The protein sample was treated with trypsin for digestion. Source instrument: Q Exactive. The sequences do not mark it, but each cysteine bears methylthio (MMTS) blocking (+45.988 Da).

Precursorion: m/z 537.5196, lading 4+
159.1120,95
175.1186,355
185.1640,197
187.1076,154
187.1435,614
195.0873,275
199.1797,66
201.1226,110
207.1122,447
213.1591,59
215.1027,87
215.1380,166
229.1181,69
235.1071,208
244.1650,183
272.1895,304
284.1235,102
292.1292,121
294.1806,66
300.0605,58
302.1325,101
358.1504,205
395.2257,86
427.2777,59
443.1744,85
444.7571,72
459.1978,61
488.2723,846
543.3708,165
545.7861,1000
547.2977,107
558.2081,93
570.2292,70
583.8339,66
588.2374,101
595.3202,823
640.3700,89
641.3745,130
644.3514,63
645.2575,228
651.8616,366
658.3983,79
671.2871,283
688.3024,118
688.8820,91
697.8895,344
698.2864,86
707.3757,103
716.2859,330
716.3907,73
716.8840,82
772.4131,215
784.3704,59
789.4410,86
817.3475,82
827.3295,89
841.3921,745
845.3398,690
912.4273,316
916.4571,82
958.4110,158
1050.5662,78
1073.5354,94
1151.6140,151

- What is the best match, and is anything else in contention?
  GHYTEGAELVDSVMDVIRR (99%)

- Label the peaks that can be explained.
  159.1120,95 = internal SV-CO
175.1186,355 = y1
185.1640,197 = internal LV-CO
187.1076,154 = internal SV
187.1435,614 = none
195.0873,275 = b2
199.1797,66 = none
201.1226,110 = none
207.1122,447 = none
213.1591,59 = internal LV
215.1027,87 = internal VD
215.1380,166 = none
229.1181,69 = none
235.1071,208 = none
244.1650,183 = none
272.1895,304 = y4 2+
284.1235,102 = internal VDS-H2O
292.1292,121 = none
294.1806,66 = none
300.0605,58 = none
302.1325,101 = internal VDS
358.1504,205 = b3
395.2257,86 = y6 2+
427.2777,59 = y3-NH3
443.1744,85 = none
444.7571,72 = y7 2+
459.1978,61 = b4
488.2723,846 = y8 2+
543.3708,165 = y4
545.7861,1000 = y9 2+
547.2977,107 = none
558.2081,93 = none
570.2292,70 = b5-H2O
583.8339,66 = none
588.2374,101 = b5
595.3202,823 = y10 2+
640.3700,89 = none
641.3745,130 = y5-NH3
644.3514,63 = none
645.2575,228 = b6
651.8616,366 = y11 2+
658.3983,79 = y5
671.2871,283 = none
688.3024,118 = none
688.8820,91 = none
697.8895,344 = none
698.2864,86 = b7-H2O
707.3757,103 = y12-H2O 2+
716.2859,330 = none
716.3907,73 = none
716.8840,82 = none
772.4131,215 = y6-NH3
784.3704,59 = none
789.4410,86 = y6
817.3475,82 = a8
827.3295,89 = b8-H2O
841.3921,745 = none
845.3398,690 = b8
912.4273,316 = none
916.4571,82 = none
958.4110,158 = none
1050.5662,78 = none
1073.5354,94 = y9-NH3
1151.6140,151 = none

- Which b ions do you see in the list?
  b2, b3, b4, b5, b6 and b8.